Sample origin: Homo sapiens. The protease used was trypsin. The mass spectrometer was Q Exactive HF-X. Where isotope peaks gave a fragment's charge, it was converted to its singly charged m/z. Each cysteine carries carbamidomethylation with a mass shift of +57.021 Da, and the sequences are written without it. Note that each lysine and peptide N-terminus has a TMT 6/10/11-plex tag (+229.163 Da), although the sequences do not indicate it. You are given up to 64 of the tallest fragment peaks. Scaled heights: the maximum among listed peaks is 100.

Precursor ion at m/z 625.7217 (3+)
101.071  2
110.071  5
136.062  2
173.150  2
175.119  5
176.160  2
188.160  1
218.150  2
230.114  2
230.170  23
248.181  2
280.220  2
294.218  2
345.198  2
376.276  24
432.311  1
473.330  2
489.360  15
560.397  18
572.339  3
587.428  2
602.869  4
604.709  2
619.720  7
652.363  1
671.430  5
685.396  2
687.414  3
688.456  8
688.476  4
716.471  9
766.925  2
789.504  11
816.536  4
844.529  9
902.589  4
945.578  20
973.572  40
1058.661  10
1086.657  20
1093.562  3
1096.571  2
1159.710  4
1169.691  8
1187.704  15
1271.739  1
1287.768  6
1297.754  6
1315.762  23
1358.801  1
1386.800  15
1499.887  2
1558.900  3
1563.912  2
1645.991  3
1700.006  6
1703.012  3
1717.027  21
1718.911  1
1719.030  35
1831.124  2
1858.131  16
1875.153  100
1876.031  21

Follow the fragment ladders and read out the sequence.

For precursor m/z 625.7217 and charge 3+: neutral mass 1874.143 Da.

Reading from the C-terminal end, the y series starts at water plus a proton (19.018):
y1 376.276: +357.258 = K(+229.16)
y2 489.360: +113.084 = L/I
y3 560.397: +71.037 = A
y4 688.456: +128.059 = Q
y5 789.504: +101.048 = T
y6 902.589: +113.085 = L/I
Between the last y ion and the whole peptide (MH+): 972.56 = a gap, left open

b series, N-terminal residue first, counted from a proton (1.007):
b1 587.428: +586.421 = K(+229.16) with the terminal +229.16
b2 716.471: +129.043 = E
b3 844.529: +128.058 = Q
b4 973.572: +129.043 = E
b5 1086.657: +113.085 = L/I
b6 1187.704: +101.047 = T
b7 1315.762: +128.058 = Q
b8 1386.800: +71.038 = A
b9 1499.887: +113.087 = L/I
Beyond the last b ion, up to the whole peptide (MH+, less water): 357.25 = K(+229.16)

For the matched peptide, KEQELTQAIK, the calculated mass is 1874.145 Da. The ladders do not distinguish L from I.

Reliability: 99%
Ions assigned: {"Imm-Q": 101.07, "internal TQ": 230.11, "intact tag": 230.17, "b(1)++": 294.22, "y(1)+": 376.28, "y(2)+": 489.36, "y(3)+": 560.40, "b(1)+": 587.43, "prec-H2O+++": 619.72, "y(4)-NH3+": 671.43, "b(8)-NH3++": 685.40, "y(4)+": 688.46, "a(2)+": 688.48, "b(2)+": 716.47, "y(5)+": 789.50, "a(3)+": 816.54, "b(3)+": 844.53, "y(6)+": 902.59, "a(4)+": 945.58, "b(4)+": 973.57, "a(5)+": 1058.66, "b(5)+": 1086.66, "a(6)+": 1159.71, "b(6)-H2O+": 1169.69, "b(6)+": 1187.70, "a(7)+": 1287.77, "b(7)-H2O+": 1297.75, "b(7)+": 1315.76, "a(8)+": 1358.80, "b(8)+": 1386.80, "b(9)+": 1499.89, "prec+": 1875.15}